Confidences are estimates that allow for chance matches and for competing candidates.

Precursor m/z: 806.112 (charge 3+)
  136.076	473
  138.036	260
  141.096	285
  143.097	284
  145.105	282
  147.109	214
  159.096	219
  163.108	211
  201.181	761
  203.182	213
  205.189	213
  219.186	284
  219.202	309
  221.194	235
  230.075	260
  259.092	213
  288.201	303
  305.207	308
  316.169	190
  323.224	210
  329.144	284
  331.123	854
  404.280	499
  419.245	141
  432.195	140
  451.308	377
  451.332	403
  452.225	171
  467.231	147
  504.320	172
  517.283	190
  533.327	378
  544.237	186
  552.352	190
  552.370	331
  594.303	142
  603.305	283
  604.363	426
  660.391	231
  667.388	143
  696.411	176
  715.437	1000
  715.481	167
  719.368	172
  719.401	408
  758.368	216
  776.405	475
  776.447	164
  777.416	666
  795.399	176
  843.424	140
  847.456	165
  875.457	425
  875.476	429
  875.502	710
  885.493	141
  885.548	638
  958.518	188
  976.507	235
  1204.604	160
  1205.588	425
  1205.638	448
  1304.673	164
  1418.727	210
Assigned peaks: [(552.37, "y_2+ +TK[iTRAQ8plex]"), (715.44, "y_3+ +Y"), (885.55, "y_5+ +AV"), (404.28, "b_1+ +[iTRAQ8plex]-V"), (533.33, "b_2+ +E"), (604.36, "b_3+ +A"), (719.40, "b_4+ +D"), (776.41, "b_5+ +G"), (875.48, "b_6+ +V"), (976.51, "b_7+ +T"), (1205.59, "b_9+ +ND"), (1304.67, "b_10+ +V"), (1418.73, "b_11+ +N"), (958.52, "b_7-H2O+"), (136.08, "imm(Y)")]
Best match: [iTRAQ8plex]-VEADGVTNDVNIAVYTK[iTRAQ8plex] 99%
Mods: an iTRAQ 8-plex tag on the N-terminus and an iTRAQ 8-plex tag on K17 | Calculated monoisotopic mass: 2415.3107 Da | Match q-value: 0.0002 | Source protein: Methylcrotonoyl-CoA carboxylase subunit alpha (Ahy_A02g008765, A0A445EFE9) | Taxon: Arachis hypogaea

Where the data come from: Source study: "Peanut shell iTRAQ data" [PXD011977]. Taxon: Arachis hypogaea. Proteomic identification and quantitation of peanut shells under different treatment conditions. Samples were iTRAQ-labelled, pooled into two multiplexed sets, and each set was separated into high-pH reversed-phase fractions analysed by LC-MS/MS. The sample: run type: fraction series; material: shell; extract: high-pH reversed-phase peptide fraction; itraq channels: mixed treatment conditions. Digested with trypsin. The experiment used TripleTOF 5600 as its mass spectrometer.